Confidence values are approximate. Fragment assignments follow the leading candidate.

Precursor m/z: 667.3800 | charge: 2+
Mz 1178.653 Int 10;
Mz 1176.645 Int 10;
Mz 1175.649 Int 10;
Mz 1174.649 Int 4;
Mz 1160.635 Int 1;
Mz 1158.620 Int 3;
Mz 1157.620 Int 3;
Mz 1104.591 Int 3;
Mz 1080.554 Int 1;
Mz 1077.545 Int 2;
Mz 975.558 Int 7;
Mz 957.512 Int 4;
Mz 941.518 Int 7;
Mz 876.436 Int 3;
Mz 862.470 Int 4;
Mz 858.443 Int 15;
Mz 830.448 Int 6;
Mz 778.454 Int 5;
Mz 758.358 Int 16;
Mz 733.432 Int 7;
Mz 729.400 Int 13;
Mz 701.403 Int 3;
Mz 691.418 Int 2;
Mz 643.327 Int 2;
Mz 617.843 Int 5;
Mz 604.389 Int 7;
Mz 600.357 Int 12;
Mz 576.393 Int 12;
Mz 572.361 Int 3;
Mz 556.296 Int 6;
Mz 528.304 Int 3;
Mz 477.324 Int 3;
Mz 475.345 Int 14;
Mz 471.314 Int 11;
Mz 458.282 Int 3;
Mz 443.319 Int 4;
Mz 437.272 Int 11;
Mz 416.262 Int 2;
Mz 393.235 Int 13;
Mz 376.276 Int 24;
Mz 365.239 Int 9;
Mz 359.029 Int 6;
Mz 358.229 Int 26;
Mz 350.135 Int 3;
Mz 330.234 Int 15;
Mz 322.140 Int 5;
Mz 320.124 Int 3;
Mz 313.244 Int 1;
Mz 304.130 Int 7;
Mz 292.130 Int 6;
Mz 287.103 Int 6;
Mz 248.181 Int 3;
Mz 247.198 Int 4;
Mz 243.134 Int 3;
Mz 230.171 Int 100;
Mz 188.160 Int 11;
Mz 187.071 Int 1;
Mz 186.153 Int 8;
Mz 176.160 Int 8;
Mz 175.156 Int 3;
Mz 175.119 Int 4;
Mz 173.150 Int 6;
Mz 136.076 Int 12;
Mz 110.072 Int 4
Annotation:
* 475.35 = y2 +K[TMT6plex]V
* 576.39 = y3 +T
* 691.42 = y4 +D
* 778.45 = y5 +S
* 941.52 = y6 +Y
* 393.24 = b1 +[TMT6plex]-Y
* 556.30 = b2 +Y
* 643.33 = b3 +S
* 758.36 = b4 +D
* 365.24 = a1
* 528.30 = a2
* 136.08 = imm(Y)
* 230.17 = intact tag
Call: [TMT6plex]-YYSDTK[TMT6plex]V, confident, 98%
PTMs: a TMT 6/10/11-plex tag on the N-terminus and a TMT 6/10/11-plex tag on K6
Formula: C56[13C]8H98N10[15N]2O18
Monoisotopic mass: 1332.7331 Da
Share of listed intensity explained: 38%
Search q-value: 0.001
Species: Mus musculus
Order not shown by the fragments: K6-V7
Apparently also in the isolation window: [TMT6plex]-QLEEEVK[TMT6plex]/2 at m/z 666.89, with y1 376.28, b2 471.31, b3 600.36, y3 604.39, b4 729.40, y4 733.43, b5 858.44, y5 862.47, b6 957.51, y6 975.56

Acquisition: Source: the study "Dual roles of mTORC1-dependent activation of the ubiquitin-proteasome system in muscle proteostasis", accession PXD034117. Derived from Mus musculus. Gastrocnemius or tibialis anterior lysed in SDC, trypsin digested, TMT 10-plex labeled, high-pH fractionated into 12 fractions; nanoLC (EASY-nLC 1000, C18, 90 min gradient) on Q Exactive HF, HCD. The sample: material: skeletal muscle. Protein cleavage by trypsin. Spectra from Q Exactive HF.